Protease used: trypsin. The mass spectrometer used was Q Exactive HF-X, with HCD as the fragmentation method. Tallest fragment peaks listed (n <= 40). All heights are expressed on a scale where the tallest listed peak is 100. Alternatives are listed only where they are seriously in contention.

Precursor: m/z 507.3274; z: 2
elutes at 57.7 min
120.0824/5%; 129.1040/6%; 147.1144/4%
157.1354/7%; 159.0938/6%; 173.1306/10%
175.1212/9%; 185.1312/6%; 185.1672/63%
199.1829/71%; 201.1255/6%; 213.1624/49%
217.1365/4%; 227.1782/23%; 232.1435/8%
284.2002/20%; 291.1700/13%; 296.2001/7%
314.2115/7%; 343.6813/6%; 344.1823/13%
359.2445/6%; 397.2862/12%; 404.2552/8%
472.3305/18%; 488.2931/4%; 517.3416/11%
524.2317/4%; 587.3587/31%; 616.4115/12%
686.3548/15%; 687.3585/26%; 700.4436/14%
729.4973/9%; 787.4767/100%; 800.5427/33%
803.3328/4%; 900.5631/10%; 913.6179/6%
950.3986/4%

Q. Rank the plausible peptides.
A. LLSIDILAR 99%

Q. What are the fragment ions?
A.
- y1 +R, 175.1212
- y3 +LA, 359.2445
- y4 +I, 472.3305
- y5 +D, 587.3587
- y6 +I, 700.4436
- y7 +S, 787.4767
- y8 +L, 900.5631
- b2 +LL, 227.1782
- b3 +S, 314.2115
- b3-H2O, 296.2001
- a2, 199.1829
- internal-LA-CO, 157.1354
- internal-LS-CO, 173.1306
- internal-LA, 185.1312
- internal-LS, 201.1255
Likely also present: VLALVLISGK [z=2] - y1 147.1144, b2 213.1624, b3 284.2002, y3 291.1700, b4 397.2862, y4 404.2552, y5 517.3416, y6 616.4115, y7 729.4973, y9 913.6179